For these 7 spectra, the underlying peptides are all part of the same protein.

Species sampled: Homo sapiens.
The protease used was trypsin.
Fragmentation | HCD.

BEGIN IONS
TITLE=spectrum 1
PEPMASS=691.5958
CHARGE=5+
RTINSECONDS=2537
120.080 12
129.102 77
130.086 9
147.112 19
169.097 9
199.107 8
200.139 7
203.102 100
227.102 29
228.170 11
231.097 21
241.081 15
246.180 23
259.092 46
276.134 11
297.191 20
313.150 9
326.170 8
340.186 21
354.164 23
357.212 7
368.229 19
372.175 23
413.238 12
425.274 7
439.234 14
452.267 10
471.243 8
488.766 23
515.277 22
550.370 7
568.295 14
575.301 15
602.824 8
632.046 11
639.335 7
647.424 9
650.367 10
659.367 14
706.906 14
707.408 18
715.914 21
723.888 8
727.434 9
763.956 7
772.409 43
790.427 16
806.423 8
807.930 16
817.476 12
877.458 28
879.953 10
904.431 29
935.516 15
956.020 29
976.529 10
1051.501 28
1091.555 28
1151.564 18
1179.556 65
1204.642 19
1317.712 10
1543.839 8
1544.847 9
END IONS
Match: EEIVKKPPPPTTLIPAKAPEIIDVSSKAEEVK
Estimated probability: 99%
Ion assignments:
mz,ion
147.112,y1+
246.180,y2+
575.301,y5+
790.427,y7+
877.458,y8+
439.234,y8++
976.529,y9+
488.766,y9++
1091.555,y10+
1204.642,y11+
602.824,y11++
1317.712,y12+
723.888,y13++
772.409,y14++
515.277,y14+++
807.930,y15++
956.020,y18++
259.092,b2+
372.175,b3+
471.243,b4+
727.434,b6+
659.367,b12++
715.914,b13++
129.102,y1-H2O+
130.086,y1-NH3+
228.170,y2-H2O+
357.212,y3-H2O+
241.081,b2-H2O+
354.164,b3-H2O+
452.267,b8-H2O++
650.367,b12-H2O++
706.906,b13-H2O++
707.408,b13-NH3++
231.097,a2+
169.097,int. PA
199.107,int. PT
200.139,int. AK
203.102,int. TT
227.102,int. PE
297.191,int. PAK
340.186,int. PEI
368.229,int. PAKA
413.238,int. PTTL
425.274,int. TLIP
568.295,int. PEIID

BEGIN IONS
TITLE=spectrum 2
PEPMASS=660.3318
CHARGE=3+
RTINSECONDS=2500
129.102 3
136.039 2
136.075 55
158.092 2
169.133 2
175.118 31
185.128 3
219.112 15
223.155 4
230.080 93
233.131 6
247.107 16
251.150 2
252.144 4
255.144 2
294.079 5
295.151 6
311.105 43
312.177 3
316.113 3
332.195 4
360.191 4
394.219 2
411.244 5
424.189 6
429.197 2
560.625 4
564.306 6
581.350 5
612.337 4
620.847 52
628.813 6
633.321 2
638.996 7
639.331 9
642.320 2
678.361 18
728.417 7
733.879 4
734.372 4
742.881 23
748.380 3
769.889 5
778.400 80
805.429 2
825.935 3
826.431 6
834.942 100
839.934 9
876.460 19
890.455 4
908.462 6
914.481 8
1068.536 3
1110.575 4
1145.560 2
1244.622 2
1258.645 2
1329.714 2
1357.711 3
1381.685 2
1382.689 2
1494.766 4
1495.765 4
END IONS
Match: YM[Oxidation]IAEDLGRGEFGIVHR
Estimated probability: 99%
Ion assignments:
mz,ion
175.118,y1+
312.177,y2+
411.244,y3+
581.350,y5+
728.417,y6+
914.481,y8+
564.306,y10++
620.847,y11++
678.361,y12++
742.881,y13++
778.400,y14++
834.942,y15++
908.462,y16++
311.105,b2+
424.189,b3+
158.092,y1-NH3+
295.151,y2-NH3+
394.219,y3-NH3+
1110.575,y10-NH3+
612.337,y11-NH3++
733.879,y13-H2O++
734.372,y13-NH3++
769.889,y14-NH3++
825.935,y15-H2O++
826.431,y15-NH3++
876.460,y16-CH4SO++
247.107,b2-CH4SO+
360.191,b3-CH4SO+
638.996,prec-CH4SO+++
185.128,int. IA
316.113,int. AED
429.197,int. IAED
136.075,Y immonium
639.331,prec-CH4SO+++ isotope

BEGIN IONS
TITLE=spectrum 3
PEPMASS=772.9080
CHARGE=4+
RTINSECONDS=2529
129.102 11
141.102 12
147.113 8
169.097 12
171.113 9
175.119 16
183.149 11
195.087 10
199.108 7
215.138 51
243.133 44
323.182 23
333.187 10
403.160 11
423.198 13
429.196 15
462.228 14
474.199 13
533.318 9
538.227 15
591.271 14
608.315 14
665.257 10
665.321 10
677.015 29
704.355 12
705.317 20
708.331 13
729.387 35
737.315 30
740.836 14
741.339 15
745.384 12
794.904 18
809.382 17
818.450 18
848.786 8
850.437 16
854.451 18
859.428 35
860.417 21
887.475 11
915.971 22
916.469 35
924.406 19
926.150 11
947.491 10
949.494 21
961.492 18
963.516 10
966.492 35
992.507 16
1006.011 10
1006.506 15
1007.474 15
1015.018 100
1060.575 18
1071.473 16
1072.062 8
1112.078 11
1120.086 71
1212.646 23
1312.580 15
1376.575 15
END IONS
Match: LEADVHGKPLPTIEWLRGDKEIEESAR
Estimated probability: 99%
Ion assignments:
mz,ion
175.119,y1+
333.187,y3+
462.228,y4+
591.271,y5+
704.355,y6+
961.492,y8+
794.904,y13++
859.428,y14++
915.971,y15++
966.492,y16++
1015.018,y17++
677.015,y17+++
1120.086,y19++
1212.646,y21++
854.451,y22+++
887.475,y23+++
949.494,y25+++
992.507,y26+++
243.133,b2+
429.196,b4+
665.321,b6+
850.437,b8+
947.491,b9+
1060.575,b10+
1006.011,y17-H2O++
1006.506,y17-NH3++
215.138,a2+
171.113,int. PT-CO
195.087,int. HG
199.108,int. PT
323.182,int. HGK
423.198,int. ADVH
916.469,y15++ isotope

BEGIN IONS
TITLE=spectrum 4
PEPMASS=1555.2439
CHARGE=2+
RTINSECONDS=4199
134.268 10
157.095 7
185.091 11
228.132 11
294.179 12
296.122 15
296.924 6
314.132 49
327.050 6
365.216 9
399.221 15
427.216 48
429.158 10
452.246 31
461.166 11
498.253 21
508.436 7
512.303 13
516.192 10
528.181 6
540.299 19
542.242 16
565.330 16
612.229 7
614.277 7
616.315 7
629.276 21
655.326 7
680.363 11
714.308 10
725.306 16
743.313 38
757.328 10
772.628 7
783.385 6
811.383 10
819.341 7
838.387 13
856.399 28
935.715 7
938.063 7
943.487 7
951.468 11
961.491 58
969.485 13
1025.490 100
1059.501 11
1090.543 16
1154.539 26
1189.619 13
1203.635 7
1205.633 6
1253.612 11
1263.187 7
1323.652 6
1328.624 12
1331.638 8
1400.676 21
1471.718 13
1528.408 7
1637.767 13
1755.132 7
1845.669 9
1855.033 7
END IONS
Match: AGVSDPSEILGPLTADDAFVEPTM[Oxidation]DLSAFK
Estimated probability: 99%
Ion assignments:
mz,ion
294.179,y2+
365.216,y3+
452.246,y4+
565.330,y5+
680.363,y6+
1025.490,y9+
1154.539,y10+
1253.612,y11+
1400.676,y12+
1471.718,y13+
228.132,b3+
614.277,b7+
743.313,b8+
856.399,b9+
969.485,b10+
961.491,y9-CH4SO+
1637.767,y15-CH4SO+
1331.638,y25-H2O++
725.306,b8-H2O+
838.387,b9-H2O+
951.468,b10-H2O+
157.095,int. GV
185.091,int. PS
296.122,int. PSE-H2O
314.132,int. PSE
427.216,int. PSEI
429.158,int. DPSE
461.166,int. PTM[Oxidation]D
498.253,int. PLTAD
540.299,int. PSEIL

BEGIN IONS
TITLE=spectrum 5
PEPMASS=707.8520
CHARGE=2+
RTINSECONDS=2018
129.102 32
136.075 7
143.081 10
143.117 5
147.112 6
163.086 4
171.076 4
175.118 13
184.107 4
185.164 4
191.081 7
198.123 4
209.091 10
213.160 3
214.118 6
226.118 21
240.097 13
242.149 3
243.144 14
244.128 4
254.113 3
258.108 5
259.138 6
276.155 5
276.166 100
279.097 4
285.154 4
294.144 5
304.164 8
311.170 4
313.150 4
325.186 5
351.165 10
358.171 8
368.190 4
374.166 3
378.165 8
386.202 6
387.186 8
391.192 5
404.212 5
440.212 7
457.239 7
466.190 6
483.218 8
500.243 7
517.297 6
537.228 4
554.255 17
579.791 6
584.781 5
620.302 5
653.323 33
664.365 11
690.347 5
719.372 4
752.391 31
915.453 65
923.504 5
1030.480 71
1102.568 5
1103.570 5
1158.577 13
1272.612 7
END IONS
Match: [Carbamyl]-VNKDYVVYDTR
Estimated probability: 99%
Ion assignments:
mz,ion
175.118,y1+
276.166,y2+
391.192,y3+
554.255,y4+
653.323,y5+
752.391,y6+
915.453,y7+
1030.480,y8+
1158.577,y9+
579.791,y9++
1272.612,y10+
143.081,b1+
500.243,b4+
259.138,y2-NH3+
374.166,y3-NH3+
537.228,y4-NH3+
240.097,b2-NH3+
368.190,b3-NH3+
483.218,b4-NH3+
243.144,int. NK
244.128,int. KD
279.097,int. DY
358.171,int. NKD
378.165,int. DYV
136.075,Y immonium

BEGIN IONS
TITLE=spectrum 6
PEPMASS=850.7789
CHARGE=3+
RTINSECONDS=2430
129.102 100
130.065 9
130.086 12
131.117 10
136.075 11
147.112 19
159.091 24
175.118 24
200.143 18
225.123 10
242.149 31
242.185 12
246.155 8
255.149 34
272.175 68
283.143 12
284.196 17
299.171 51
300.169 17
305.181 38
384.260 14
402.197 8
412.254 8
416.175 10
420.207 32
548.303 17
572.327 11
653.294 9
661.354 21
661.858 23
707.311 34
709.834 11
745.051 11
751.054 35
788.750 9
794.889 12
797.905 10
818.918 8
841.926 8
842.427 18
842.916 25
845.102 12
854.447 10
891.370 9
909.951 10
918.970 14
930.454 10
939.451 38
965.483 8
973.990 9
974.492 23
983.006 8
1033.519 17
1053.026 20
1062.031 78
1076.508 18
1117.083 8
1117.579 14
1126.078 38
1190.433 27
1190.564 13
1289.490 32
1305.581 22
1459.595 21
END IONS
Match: WLKGTQEITGDDRFELIKDGTK
Estimated probability: 99%
Ion assignments:
mz,ion
147.112,y1+
305.181,y3+
420.207,y4+
548.303,y5+
661.354,y11++
797.905,y14++
854.447,y15++
918.970,y16++
983.006,y17++
1033.519,y18++
1062.031,y19++
1126.078,y20++
751.054,y20+++
788.750,y21+++
300.169,b2+
129.102,y1-H2O+
130.086,y1-NH3+
402.197,y4-H2O+
973.990,y17-H2O++
974.492,y17-NH3++
1053.026,y19-H2O++
1117.083,y20-H2O++
272.175,a2+
845.102,prec-NH3+++
416.175,int. GTQE
159.091,W immonium
661.858,y11++ isotope
1117.579,y20-H2O++ isotope

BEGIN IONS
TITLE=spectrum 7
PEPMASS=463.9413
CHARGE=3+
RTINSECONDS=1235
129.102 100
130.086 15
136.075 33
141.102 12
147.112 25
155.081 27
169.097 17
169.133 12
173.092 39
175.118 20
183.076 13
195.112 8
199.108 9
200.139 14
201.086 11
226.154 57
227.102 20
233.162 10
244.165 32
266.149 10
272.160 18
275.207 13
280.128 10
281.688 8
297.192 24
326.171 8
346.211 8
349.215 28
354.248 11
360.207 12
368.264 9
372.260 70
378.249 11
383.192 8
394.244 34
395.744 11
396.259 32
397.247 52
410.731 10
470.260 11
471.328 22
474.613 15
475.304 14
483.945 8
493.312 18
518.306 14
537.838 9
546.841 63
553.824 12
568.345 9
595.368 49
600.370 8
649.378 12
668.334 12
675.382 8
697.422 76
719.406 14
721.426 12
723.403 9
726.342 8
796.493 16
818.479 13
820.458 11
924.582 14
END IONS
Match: EAPPAKVPEVPKK
Estimated probability: 99%
Ion assignments:
mz,ion
147.112,y1+
275.207,y2+
372.260,y3+
471.328,y4+
600.370,y5+
697.422,y6+
349.215,y6++
796.493,y7+
924.582,y8+
546.841,y10++
595.368,y11++
397.247,y11+++
201.086,b2+
129.102,y1-H2O+
130.086,y1-NH3+
354.248,y3-H2O+
537.838,y10-H2O++
183.076,b2-H2O+
280.128,b3-H2O+
675.382,b7-H2O+
173.092,a2+
266.149,int. APP
297.192,int. PAK
326.171,int. VPE
394.244,int. PPAK
396.259,int. PAKV
493.312,int. PPAKV

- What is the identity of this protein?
  Titin (TTN, Q8WZ42).